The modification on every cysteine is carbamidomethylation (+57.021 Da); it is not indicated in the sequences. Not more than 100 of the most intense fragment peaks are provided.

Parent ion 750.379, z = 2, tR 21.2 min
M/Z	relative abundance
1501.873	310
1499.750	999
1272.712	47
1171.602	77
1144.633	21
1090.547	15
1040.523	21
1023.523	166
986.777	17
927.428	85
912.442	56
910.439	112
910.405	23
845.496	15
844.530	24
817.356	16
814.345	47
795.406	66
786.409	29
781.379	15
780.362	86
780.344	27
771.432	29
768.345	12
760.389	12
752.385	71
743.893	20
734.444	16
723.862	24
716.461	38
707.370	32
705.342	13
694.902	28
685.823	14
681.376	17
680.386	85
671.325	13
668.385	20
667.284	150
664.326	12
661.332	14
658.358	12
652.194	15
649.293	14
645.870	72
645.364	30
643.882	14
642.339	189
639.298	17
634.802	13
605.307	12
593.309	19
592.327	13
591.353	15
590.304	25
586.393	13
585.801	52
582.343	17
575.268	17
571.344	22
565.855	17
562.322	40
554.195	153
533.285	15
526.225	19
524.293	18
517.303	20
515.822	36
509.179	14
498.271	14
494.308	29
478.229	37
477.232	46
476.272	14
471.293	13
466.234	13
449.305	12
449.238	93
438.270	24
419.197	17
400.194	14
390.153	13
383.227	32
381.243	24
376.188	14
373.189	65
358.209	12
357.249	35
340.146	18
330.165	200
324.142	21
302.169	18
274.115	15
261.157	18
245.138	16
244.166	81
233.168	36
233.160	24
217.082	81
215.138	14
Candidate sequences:
1. SELFLDDWHIPK (confidence 0.99)
Modified residues: none
Elemental formula: C71H102N16O20
Share of listed intensity explained: 50%
Cleavages seen: 9 of 11
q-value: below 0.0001
Protein match: Chromatin structure-remodeling complex subunit RSC4 (RSC4, Q02206)
Protein positions: 46-57
Protein's organism: Saccharomyces cerevisiae
Residues whose order the peaks leave open: S1-E2, P11-K12
Marked peaks: b2 = 217.082; y2 = 244.166; a3 = 302.169; b3 = 330.165; y3 = 357.249; FLD internal = 376.188; a4 = 449.238; b4 = 477.232; y4 = 494.308; DDWH internal = 554.195; y9(2+) = 585.801; y10(2+) = 642.339; y5 = 680.386; b6 = 705.342; y6 = 795.406; y7 = 910.439; y8 = 1023.523; prec = 1499.750

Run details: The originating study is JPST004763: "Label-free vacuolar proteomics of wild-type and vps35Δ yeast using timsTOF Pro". Species: Saccharomyces cerevisiae. Experimental condition: strain: BY4741; material: isolated vacuoles; genotype: vps35 deletion; time: stationary phase. The proteins underwent trypsin digestion. What were the spectra measured on? timsTOF Pro.